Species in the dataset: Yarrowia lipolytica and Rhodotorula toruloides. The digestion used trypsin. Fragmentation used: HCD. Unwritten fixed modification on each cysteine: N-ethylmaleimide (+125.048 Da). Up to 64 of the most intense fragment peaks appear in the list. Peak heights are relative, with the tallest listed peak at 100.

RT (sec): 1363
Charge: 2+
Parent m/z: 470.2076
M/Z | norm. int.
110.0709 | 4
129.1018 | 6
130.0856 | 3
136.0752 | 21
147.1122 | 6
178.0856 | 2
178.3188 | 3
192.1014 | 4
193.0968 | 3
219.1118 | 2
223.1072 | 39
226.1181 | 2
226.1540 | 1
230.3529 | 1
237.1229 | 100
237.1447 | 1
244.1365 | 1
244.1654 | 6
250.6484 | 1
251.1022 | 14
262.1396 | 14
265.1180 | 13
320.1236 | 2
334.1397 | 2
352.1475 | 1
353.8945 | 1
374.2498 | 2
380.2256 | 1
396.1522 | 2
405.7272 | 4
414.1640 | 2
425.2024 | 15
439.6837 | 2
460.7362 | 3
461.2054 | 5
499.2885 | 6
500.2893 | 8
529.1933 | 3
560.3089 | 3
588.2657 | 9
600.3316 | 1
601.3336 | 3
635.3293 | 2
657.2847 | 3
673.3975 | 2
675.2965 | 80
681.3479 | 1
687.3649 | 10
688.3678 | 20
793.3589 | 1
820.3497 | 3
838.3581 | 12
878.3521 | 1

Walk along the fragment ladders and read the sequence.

Taking the precursor at m/z 470.2076 with its charge of 2+, we get a neutral mass of 938.401 Da.

With water plus a proton (19.018) as the starting point, the y ladder from the C-terminus reads:
y1 147.1122: +128.0944 = K
y2 262.1396: +115.0274 = D
y3 425.2024: +163.0628 = Y
y4 588.2657: +163.0633 = Y
y5 675.2965: +87.0308 = S
y6 838.3581: +163.0616 = Y
Delta mass, final y ion to intact peptide (MH+): 101.05 = T

b-ion series, N-terminus onward, starting at 1.007 (a proton):
b2 265.1180: +264.1107 = a gap, perhaps T + Y
b3 352.1475: +87.0295 = S

Match: TYSYYDK, calculated mass 938.402 Da.

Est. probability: 99%
Ion assignments: 129.10: y1-H2O; 130.09: y1-NH3; 136.08: imm(Y); 147.11: y1; 223.11: internal YS-CO; 237.12: a2; 251.10: internal YS; 262.14: y2; 265.12: b2; 334.14: b3-H2O; 352.15: b3; 396.15: internal YSY-H2O; 414.16: internal YSY; 425.20: y3; 461.21: parent-H2O++; 529.19: internal SYYD; 588.27: y4; 657.28: y5-H2O; 675.30: y5; 820.35: y6-H2O; 838.36: y6